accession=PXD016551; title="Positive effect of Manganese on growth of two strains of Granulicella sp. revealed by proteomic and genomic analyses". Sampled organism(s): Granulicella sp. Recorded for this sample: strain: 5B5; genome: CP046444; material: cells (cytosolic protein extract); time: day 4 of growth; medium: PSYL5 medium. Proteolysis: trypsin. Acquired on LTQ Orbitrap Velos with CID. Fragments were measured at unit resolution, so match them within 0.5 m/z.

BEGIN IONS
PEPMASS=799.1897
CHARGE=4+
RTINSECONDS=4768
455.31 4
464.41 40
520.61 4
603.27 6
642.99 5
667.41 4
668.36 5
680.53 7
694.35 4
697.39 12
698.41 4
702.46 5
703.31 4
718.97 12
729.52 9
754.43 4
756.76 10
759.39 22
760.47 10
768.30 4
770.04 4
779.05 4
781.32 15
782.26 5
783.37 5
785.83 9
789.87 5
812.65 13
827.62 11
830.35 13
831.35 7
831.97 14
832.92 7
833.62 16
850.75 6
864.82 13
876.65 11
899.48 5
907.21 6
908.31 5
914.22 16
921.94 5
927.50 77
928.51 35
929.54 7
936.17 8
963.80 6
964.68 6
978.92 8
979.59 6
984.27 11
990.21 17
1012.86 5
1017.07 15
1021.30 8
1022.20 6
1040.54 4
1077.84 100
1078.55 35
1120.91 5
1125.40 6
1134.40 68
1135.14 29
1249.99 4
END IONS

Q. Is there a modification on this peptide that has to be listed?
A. Yes, the peptide is modified: oxidation on M16.

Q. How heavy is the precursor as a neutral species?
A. Applying (m/z − 1.00728) × 4 yields 3192.730 Da.

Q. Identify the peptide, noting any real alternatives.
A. LIDILEPTQQTVDALM(+15.99)KLDLPAGVDVEIK
Match confidence: 99%
Next best: none close

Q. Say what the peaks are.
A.
y5 603.27
y6 702.46
y7 759.39
y8 830.35
y9 927.50
y9²⁺ 464.41
y10 1040.54
y16²⁺ 864.82
y17²⁺ 921.94
y27³⁺ 990.21
b4 455.31
b6 697.39
b16²⁺ 899.48
b19²⁺ 1077.84
b20²⁺ 1134.40
b6 M+1 698.41
y7 M+1 760.47
y8 M+1 831.35
y9 M+1 928.51

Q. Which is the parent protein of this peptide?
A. Small ribosomal subunit protein uS10 (rpsJ, A0A7W7ZB47, Granulicella aggregans), residues 73 to 101.